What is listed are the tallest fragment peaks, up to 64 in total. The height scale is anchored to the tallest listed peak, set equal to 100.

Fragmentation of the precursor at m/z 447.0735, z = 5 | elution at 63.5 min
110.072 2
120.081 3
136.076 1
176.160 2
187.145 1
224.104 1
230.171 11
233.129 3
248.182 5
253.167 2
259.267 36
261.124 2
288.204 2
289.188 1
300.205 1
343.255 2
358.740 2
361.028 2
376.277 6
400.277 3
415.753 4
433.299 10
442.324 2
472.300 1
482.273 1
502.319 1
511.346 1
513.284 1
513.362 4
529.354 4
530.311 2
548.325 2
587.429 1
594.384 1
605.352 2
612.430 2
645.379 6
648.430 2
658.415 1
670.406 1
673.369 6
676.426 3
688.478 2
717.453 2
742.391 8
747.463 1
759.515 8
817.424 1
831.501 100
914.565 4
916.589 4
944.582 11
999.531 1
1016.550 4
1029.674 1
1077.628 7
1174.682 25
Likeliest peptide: (+229.16)-K(+229.16)EDILPYLRPDGK(+229.16) - firm, 99%
Modified residues: a TMT 6/10/11-plex tag on the N-terminus, a TMT 6/10/11-plex tag on K1 and a TMT 6/10/11-plex tag on K13 | Elemental formula: C94[13C]12H174N21[15N]3O27 | Monoisotopic mass: 2230.3294 Da | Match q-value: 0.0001 | Species: Bacillus subtilis | Neutral mass: 2230.331 Da | Order not shown by the fragments: L8-R9
Ions assigned: imm. Y 136.076; whole tag 230.171; internal PY-CO 233.129; internal PY 261.124; b2++ 358.740; y1 376.277; y2 433.299; internal LRPD 482.273; y3-H2O 530.311; y3 548.325; b1 587.429; y4 645.379; a2 688.478; internal PYLRPD 742.391; b3 831.501; y6 914.565; a4 916.589; b4 944.582; y7 1077.628; y8 1174.682

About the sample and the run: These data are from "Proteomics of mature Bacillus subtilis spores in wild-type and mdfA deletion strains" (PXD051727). Species of origin: Bacillus subtilis PY79. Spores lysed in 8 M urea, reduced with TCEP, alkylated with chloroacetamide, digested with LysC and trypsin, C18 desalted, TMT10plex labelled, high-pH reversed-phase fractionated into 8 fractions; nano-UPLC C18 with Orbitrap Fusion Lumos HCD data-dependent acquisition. The sample: strain: PY79; material: mature spores; extract: high pH reversed-phase peptide fraction; fraction: 6. Proteolytic enzyme: trypsin.